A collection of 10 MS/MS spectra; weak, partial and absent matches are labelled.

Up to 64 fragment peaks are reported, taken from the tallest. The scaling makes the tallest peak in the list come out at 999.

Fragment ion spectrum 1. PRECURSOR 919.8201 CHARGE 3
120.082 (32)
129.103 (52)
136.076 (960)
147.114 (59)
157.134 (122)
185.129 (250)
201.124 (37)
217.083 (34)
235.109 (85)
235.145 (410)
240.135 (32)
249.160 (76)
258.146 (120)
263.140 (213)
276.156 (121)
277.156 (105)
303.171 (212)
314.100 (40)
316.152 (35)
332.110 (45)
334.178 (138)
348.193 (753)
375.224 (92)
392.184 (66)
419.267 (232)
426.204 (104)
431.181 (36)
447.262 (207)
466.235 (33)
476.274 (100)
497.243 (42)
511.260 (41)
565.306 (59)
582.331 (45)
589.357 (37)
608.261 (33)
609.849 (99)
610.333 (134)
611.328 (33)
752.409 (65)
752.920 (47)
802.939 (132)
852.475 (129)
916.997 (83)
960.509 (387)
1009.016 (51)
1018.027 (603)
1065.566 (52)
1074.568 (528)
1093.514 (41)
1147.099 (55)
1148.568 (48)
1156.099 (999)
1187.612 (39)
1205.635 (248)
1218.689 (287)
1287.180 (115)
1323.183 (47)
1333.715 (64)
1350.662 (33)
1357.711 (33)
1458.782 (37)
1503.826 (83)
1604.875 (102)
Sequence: LAYVYLDSEVTGLDTRPFQLTVEK, probability 99%
Residues whose order the peaks leave open: L1-A2, G12-L13, T15-Q19
Labelled peaks: y1 = 147.114; y2 = 276.156; y3 = 375.224; y4 = 476.274; y5 = 589.357; y10 = 1218.689; y10(2+) = 609.849; y11 = 1333.715; y13 = 1503.826; y13(2+) = 752.409; y14 = 1604.875; y14(2+) = 802.939; y15(2+) = 852.475; y16(2+) = 916.997; y17(2+) = 960.509; y18(2+) = 1018.027; y19(2+) = 1074.568; y20(2+) = 1156.099; y21(2+) = 1205.635; b2 = 185.129; b3 = 348.193; b4 = 447.262; b5 = 610.333; y1-H2O = 129.103; y2-H2O = 258.146; y18-H2O(2+) = 1009.016; y19-H2O(2+) = 1065.566; y20-H2O(2+) = 1147.099; a2 = 157.134; a4 = 419.267; a5 = 582.331; int(VT) = 201.124; int(SE) = 217.083; int(AY) = 235.109; int(YV-CO) = 235.145; int(YL-CO) = 249.160; int(YV) = 263.140; int(YL) = 277.156; int(DSE-H2O) = 314.100; int(LDS) = 316.152; int(DSE) = 332.110; int(AYV) = 334.178; int(YLD) = 392.184; int(YVY) = 426.204; int(DSEV) = 431.181; int(AYVY) = 497.243; immonium F = 120.082; immonium Y = 136.076

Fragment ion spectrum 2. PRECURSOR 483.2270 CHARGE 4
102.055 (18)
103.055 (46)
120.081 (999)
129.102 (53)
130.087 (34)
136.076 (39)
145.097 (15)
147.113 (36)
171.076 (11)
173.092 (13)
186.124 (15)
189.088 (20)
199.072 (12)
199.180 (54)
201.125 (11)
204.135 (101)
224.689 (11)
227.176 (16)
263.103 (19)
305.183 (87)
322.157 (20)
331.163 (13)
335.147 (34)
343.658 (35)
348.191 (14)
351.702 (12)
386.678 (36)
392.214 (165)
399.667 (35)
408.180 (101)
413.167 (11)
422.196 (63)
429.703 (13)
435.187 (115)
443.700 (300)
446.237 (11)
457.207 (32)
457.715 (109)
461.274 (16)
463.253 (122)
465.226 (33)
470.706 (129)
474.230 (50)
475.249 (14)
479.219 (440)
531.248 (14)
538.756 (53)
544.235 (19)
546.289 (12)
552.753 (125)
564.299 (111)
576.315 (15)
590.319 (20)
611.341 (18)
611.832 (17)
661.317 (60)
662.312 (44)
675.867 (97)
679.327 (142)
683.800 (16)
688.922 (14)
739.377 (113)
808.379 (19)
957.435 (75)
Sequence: (carb)-HRHPDEAAFFDTASTGK, probability 99%
Residues whose order the peaks leave open: H1-H3, P4-D5
Labelled peaks: y1 = 147.113; y2 = 204.135; y3 = 305.183; y4 = 392.214; y5 = 463.253; y6 = 564.299; y7 = 679.327; b3 = 474.230; b5(2+) = 343.658; b6(2+) = 408.180; b7(2+) = 443.700; b8 = 957.435; b8(2+) = 479.219; b9(2+) = 552.753; b11(2+) = 683.800; y1-H2O = 129.102; y1-NH3 = 130.087; y2-H2O = 186.124; y6-H2O = 546.289; y7-H2O = 661.317; y7-H2O(2+) = 331.163; y8-H2O = 808.379; b3-NH3 = 457.207; b5-NH3(2+) = 335.147; b6-NH3(2+) = 399.667; b7-NH3(2+) = 435.187; b8-NH3(2+) = 470.706; b9-NH3(2+) = 544.235; a3 = 446.237; int(TA-CO) = 145.097; int(ST-H2O) = 171.076; int(TA) = 173.092; int(ST) = 189.088; int(FD) = 263.103; int(PDEA) = 413.167; immonium E = 102.055; immonium F = 120.081

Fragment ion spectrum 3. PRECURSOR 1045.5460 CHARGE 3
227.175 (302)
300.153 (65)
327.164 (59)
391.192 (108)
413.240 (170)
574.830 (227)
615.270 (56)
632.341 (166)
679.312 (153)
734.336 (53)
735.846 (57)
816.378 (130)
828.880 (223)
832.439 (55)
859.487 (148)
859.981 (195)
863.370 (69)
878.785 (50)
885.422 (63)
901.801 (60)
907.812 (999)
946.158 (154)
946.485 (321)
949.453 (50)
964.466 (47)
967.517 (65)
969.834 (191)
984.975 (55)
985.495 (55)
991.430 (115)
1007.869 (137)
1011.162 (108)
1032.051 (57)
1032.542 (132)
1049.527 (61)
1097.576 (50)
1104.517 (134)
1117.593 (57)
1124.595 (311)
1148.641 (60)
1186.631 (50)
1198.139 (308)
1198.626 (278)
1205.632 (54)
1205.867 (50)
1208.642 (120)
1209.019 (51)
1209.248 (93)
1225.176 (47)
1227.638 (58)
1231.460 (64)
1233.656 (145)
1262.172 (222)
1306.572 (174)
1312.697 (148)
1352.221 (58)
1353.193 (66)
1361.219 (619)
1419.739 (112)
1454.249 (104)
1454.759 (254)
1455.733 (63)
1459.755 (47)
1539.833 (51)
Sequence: LLADPTGAFGKETDLLLDDSLVSIFGNRR as its M+1 isotope, probability 90%
Residues whose order the peaks leave open: G10-K11, T13-D14, L15-D18, S20-S23, I24-R29
Labelled peaks: y10 = 1148.641; y10(2+) = 574.830; y11(2+) = 632.341; y15(2+) = 859.487; y17(2+) = 967.517; y18(2+) = 1032.051; y20(2+) = 1124.595; y21(2+) = 1198.139; y22(2+) = 1233.656; y23(2+) = 1262.172; y24(2+) = 1312.697; y25(2+) = 1361.219; y26(3+) = 946.158; y27(2+) = 1454.249; y27(3+) = 969.834; b2 = 227.175; b4 = 413.240; b23(2+) = 1186.631; y7-NH3 = 832.439; y25-H2O(2+) = 1352.221; b19-NH3(2+) = 984.975; int(LAD) = 300.153; y26(3+) iso1 = 946.485; y27(2+) iso1 = 1454.759

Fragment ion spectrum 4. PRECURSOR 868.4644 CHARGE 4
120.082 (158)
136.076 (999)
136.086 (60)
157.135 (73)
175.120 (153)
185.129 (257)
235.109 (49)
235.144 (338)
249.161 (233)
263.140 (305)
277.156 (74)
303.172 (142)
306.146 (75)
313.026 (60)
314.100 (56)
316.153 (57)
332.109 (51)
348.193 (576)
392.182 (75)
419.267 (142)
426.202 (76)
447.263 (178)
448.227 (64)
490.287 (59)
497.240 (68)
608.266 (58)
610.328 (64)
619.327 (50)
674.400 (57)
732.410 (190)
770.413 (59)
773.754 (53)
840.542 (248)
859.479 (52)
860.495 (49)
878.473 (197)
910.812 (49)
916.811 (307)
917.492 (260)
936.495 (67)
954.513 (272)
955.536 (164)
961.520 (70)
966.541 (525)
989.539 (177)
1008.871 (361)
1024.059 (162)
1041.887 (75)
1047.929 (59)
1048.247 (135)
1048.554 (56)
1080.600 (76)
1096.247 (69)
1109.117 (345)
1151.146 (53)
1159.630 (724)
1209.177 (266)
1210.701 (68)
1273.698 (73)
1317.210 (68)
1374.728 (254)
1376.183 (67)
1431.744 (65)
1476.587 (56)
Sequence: LAYVYLDSEVTGLDTRPFQLTVEKLEMALR, probability 99%
Residues whose order the peaks leave open: L1-A2, T15-V22, M27-L29
Labelled peaks: y1 = 175.120; y4 = 490.287; y5 = 619.327; y6 = 732.410; y7 = 860.495; y8 = 989.539; y16(2+) = 966.541; y17(2+) = 1024.059; y18(2+) = 1080.600; y19(2+) = 1109.117; y20(2+) = 1159.630; y21(2+) = 1209.177; y22(2+) = 1273.698; y23(2+) = 1317.210; y23(3+) = 878.473; y24(2+) = 1374.728; y24(3+) = 916.811; y25(3+) = 954.513; y26(3+) = 1008.871; y27(3+) = 1041.887; y28(3+) = 1096.247; b2 = 185.129; b3 = 348.193; b4 = 447.263; b5 = 610.328; a2 = 157.135; a4 = 419.267; int(AY) = 235.109; int(YV-CO) = 235.144; int(YL-CO) = 249.161; int(YV) = 263.140; int(YL) = 277.156; int(DSE-H2O) = 314.100; int(LDS) = 316.153; int(DSE) = 332.109; int(YLD) = 392.182; int(YVY) = 426.202; int(AYVY) = 497.240; immonium F = 120.082; immonium Y = 136.076

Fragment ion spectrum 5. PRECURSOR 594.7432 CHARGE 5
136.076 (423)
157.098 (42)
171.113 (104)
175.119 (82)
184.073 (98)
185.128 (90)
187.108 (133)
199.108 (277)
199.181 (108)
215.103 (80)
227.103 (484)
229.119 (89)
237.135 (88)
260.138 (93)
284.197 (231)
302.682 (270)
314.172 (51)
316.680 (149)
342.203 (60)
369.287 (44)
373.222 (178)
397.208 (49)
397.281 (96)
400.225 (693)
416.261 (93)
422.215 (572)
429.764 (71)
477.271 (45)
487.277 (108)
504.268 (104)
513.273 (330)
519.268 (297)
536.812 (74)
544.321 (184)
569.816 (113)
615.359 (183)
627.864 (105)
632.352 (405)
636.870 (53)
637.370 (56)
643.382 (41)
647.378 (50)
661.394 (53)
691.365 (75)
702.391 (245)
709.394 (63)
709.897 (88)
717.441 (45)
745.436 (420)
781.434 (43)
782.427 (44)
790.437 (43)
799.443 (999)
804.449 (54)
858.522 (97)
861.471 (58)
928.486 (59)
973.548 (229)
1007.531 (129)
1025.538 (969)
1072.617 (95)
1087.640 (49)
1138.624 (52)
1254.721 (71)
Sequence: VHANPLLIDVVTYLVALIPEPSAQQLR, probability 99%
Residues whose order the peaks leave open: V1-H2, A3-N4, V11-T12, Y13-L17, Q25-L26
Labelled peaks: y1 = 175.119; y3 = 416.261; y4 = 544.321; y5 = 615.359; y6 = 702.391; y7 = 799.443; y7(2+) = 400.225; y8 = 928.486; y9 = 1025.538; y9(2+) = 513.273; y10 = 1138.624; y10(2+) = 569.816; b2 = 237.135; b4 = 422.215; b5 = 519.268; b5(2+) = 260.138; b6 = 632.352; b6(2+) = 316.680; b7 = 745.436; b7(2+) = 373.222; b8 = 858.522; b8(2+) = 429.764; b9 = 973.548; b9(2+) = 487.277; b10 = 1072.617; b10(2+) = 536.812; b12(2+) = 636.870; y7-H2O = 781.434; y9-H2O = 1007.531; y9-H2O(2+) = 504.268; b12-H2O = 1254.721; b12-H2O(2+) = 627.864; b13-H2O(2+) = 709.394; a7 = 717.441; int(VA) = 171.113; int(AL) = 185.128; int(DV-CO) = 187.108; int(PE-CO) = 199.108; int(DV) = 215.103; int(PE) = 227.103; int(ID) = 229.119; int(LVA) = 284.197; int(DVV) = 314.172; int(LID) = 342.203; int(LVAL) = 397.281; int(VTYL) = 477.271; immonium Y = 136.076; b12(2+) iso1 = 637.370; b13-H2O(2+) iso1 = 709.897

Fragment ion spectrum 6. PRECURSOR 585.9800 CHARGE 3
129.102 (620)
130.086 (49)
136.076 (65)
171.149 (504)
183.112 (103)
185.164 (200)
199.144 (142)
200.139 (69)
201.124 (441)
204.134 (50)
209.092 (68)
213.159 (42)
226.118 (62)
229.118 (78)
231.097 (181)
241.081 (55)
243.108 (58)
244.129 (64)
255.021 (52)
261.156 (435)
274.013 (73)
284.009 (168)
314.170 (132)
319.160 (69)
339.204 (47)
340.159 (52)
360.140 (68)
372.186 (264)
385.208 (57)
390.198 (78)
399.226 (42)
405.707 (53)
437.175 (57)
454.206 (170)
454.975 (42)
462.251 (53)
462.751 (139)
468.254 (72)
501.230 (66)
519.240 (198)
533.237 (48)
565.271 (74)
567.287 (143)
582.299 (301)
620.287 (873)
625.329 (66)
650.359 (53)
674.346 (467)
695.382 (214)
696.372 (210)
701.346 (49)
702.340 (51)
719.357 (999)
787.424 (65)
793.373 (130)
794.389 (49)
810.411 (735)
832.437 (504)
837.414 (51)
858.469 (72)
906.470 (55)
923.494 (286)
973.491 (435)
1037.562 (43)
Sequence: DLKPNGANILVTEENK as its M+1 isotope, probability 90%
Residues whose order the peaks leave open: D1-L2, K3-G6, N15-K16
Labelled peaks: y2 = 261.156; y3 = 390.198; y4 = 519.240; y5 = 620.287; y6 = 719.357; y7 = 832.437; b2 = 229.118; b6 = 625.329; b7 = 696.372; b8 = 810.411; b8(2+) = 405.707; b9 = 923.494; b9(2+) = 462.251; y1-H2O = 129.102; y1-NH3 = 130.086; y2-NH3 = 244.129; y3-H2O = 372.186; y4-H2O = 501.230; y6-H2O = 701.346; b3-H2O = 339.204; b9-NH3 = 906.470; a2 = 201.124; int(LV-CO) = 185.164; int(LV) = 213.159; int(TE) = 231.097; int(NGA) = 243.108; int(PNGA) = 340.159; int(TEE) = 360.140; int(PNGAN) = 454.206; int(PNGANI) = 567.287; b9(2+) iso1 = 462.751

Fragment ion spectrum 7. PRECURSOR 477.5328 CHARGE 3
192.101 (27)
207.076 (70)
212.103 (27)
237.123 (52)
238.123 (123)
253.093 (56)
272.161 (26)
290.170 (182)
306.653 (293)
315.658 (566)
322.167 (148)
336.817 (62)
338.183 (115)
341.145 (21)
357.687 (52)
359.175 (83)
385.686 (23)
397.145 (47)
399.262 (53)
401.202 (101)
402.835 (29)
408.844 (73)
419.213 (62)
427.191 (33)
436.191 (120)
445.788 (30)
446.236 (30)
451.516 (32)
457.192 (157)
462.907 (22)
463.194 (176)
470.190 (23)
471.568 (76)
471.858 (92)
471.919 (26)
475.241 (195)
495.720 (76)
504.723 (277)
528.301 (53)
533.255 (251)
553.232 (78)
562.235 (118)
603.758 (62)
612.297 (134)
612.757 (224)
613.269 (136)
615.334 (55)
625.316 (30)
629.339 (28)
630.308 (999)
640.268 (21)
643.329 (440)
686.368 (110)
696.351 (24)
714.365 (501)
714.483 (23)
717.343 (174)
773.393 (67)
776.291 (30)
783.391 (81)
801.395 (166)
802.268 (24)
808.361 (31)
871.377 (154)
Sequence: (carb)-YTDHGSDHHYR, probability 99%
Residues whose order the peaks leave open: G5-D7, Y10-R11
Labelled peaks: y2 = 338.183; y3 = 475.241; y3(2+) = 238.123; y4 = 612.297; y4(2+) = 306.653; y7 = 871.377; y7(2+) = 436.191; y8(2+) = 504.723; y8(3+) = 336.817; y9(2+) = 562.235; y10(2+) = 612.757; y10(3+) = 408.844; b1 = 207.076; y7-H2O(2+) = 427.191; y8-H2O(2+) = 495.720; y9-H2O(2+) = 553.232; y10-H2O(2+) = 603.758; parent-NH3(3+) = 471.858; int(DHGS) = 397.145

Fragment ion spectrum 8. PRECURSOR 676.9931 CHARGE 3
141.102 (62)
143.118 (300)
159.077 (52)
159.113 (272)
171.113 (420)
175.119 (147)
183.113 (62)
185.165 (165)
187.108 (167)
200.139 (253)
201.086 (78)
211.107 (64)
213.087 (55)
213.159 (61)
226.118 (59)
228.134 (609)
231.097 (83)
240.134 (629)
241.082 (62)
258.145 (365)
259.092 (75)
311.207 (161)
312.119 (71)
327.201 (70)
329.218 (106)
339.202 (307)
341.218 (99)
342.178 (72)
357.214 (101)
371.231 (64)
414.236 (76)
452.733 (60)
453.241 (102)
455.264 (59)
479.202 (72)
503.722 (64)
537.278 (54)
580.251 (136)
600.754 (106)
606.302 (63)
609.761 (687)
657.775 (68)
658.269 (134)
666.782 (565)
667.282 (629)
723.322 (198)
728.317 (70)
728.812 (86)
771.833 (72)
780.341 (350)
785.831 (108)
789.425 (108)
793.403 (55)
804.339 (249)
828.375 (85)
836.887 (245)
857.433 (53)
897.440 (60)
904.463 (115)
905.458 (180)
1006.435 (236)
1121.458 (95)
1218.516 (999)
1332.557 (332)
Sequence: VASVININPN(deam)TTHSTGSC(cam)R, probability 99%
Residues whose order the peaks leave open: V1-A2, G16-C18
Labelled peaks: y1 = 175.119; y4 = 479.202; y5 = 580.251; y6 = 667.282; y7 = 804.339; y9 = 1006.435; y9(2+) = 503.722; y10 = 1121.458; y11 = 1218.516; y11(2+) = 609.761; y12 = 1332.557; y12(2+) = 666.782; y13(2+) = 723.322; y14(2+) = 780.341; y15(2+) = 836.887; b2 = 171.113; b3 = 258.145; b4 = 357.214; y4-H2O(2+) = 231.097; y11-H2O(2+) = 600.754; y12-H2O(2+) = 657.775; y12-NH3(2+) = 658.269; y14-NH3(2+) = 771.833; y15-NH3(2+) = 828.375; b3-H2O = 240.134; b4-H2O = 339.202; a2 = 143.118; a4 = 329.218; int(AS) = 159.077; int(SV-CO) = 159.113; int(VI-CO) = 185.165; int(SV) = 187.108; int(IN-CO) = 200.139; int(PN(deam)) = 213.087; int(VI) = 213.159; int(IN) = 228.134; int(VIN) = 327.201; int(INI) = 341.218; int(NIN) = 342.178; int(ASVI) = 371.231; int(SVIN) = 414.236; int(ININ) = 455.264

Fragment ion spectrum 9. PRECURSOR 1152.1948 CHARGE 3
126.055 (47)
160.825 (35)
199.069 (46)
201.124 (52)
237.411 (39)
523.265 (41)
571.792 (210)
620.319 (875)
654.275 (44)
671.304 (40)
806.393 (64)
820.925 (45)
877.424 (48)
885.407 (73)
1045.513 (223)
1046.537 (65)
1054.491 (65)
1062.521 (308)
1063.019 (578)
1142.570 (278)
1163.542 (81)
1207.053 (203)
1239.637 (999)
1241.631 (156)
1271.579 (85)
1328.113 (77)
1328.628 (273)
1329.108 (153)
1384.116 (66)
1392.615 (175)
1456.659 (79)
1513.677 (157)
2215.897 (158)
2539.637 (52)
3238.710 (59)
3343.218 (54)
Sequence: EVAENQQNQ(deam)SSDPEEEKGSQPPPAAESQSSLR, probability 40%; or EVAENQQ(deam)NQSSDPEEEKGSQPPPAAESQSSLR, probability 35%; or EVAENQ(deam)QNQSSDPEEEKGSQPPPAAESQSSLR, probability 5%; or EVAENQQN(deam)QSSDPEEEKGSQPPPAAESQSSLR, probability 5%
Labelled peaks (first sequence): y7 = 806.393; y8 = 877.424; y10 = 1045.513; y10(2+) = 523.265; y11 = 1142.570; y11(2+) = 571.792; y12 = 1239.637; y12(2+) = 620.319; y20(2+) = 1062.521; y22(2+) = 1163.542; y23(2+) = 1207.053; y24(2+) = 1271.579; y25(2+) = 1328.628; y26(2+) = 1392.615; y27(2+) = 1456.659; y28(2+) = 1513.677; b6 = 671.304; b20 = 2215.897; y26-NH3(2+) = 1384.116; b6-NH3 = 654.275; a2 = 201.124; y20(2+) iso1 = 1063.019

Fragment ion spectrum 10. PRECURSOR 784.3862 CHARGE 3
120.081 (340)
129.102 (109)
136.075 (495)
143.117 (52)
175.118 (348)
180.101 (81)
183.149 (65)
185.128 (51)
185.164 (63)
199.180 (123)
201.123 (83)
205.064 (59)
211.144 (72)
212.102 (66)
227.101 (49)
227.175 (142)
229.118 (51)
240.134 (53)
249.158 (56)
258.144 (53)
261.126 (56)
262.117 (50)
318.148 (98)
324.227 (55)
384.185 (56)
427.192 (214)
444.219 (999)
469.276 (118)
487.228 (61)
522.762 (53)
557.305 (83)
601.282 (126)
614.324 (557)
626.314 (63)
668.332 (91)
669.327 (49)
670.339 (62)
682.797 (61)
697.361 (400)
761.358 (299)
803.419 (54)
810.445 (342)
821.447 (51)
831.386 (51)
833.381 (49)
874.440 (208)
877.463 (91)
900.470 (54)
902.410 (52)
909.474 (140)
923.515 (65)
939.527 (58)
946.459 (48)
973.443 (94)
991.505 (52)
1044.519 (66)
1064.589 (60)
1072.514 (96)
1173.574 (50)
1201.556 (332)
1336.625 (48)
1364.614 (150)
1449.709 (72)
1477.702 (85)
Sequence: ASFNNPDRAVEYLLM(ox)GIPGDR, probability 99%
Residues whose order the peaks leave open: A1-D7, P18-D20
Labelled peaks: y1 = 175.118; y4 = 444.219; y5 = 557.305; y6 = 614.324; y7 = 761.358; y8 = 874.440; y14(2+) = 803.419; b8 = 902.410; b9 = 973.443; b9(2+) = 487.228; b10 = 1072.514; b11 = 1201.556; b11(2+) = 601.282; b12 = 1364.614; b13 = 1477.702; y4-NH3 = 427.192; y7-CH4SO = 697.361; y8-CH4SO = 810.445; a10 = 1044.519; a12 = 1336.625; a13 = 1449.709; int(IP-CO) = 183.149; int(LL-CO) = 199.180; int(VE-CO) = 201.123; int(M(ox)G) = 205.064; int(IP) = 211.144; int(NP) = 212.102; int(LL) = 227.175; int(VE) = 229.118; int(LM(ox)) = 261.126; int(FN) = 262.117; int(LM(ox)G) = 318.148; int(PDRAVE) = 668.332; immonium F = 120.081; immonium Y = 136.075

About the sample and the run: Biological source: Homo sapiens. The peptides result from digestion with trypsin. Precursor fragmentation: HCD.